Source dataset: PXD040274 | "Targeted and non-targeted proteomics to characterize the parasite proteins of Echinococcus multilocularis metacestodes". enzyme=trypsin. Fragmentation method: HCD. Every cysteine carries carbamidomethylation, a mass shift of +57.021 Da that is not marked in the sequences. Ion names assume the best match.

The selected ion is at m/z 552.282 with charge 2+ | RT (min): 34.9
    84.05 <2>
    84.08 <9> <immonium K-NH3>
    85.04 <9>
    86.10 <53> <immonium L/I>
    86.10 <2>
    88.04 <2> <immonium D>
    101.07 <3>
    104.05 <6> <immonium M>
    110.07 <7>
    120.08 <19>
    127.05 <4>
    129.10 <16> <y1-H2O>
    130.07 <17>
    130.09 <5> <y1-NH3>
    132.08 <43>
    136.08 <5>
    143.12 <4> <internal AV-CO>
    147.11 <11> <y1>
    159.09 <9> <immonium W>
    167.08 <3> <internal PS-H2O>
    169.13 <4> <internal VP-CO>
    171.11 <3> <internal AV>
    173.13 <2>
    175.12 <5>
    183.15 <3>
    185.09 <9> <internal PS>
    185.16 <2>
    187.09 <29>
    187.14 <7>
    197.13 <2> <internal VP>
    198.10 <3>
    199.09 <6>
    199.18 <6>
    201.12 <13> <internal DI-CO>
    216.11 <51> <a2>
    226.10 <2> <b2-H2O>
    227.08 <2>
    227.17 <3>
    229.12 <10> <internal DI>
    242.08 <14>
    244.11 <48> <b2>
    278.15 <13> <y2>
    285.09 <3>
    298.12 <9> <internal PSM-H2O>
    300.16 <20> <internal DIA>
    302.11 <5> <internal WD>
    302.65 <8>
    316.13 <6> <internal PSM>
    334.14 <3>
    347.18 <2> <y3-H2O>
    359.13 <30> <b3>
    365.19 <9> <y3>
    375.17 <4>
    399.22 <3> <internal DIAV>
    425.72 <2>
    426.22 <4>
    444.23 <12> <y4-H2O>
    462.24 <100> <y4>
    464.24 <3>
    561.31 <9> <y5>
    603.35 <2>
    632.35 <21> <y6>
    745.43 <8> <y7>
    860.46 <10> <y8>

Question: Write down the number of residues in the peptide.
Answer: 10 residues in total.

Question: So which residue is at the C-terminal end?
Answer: Lysine (K)

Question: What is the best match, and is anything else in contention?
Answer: GWDIAVPSMK
Certainty: near certain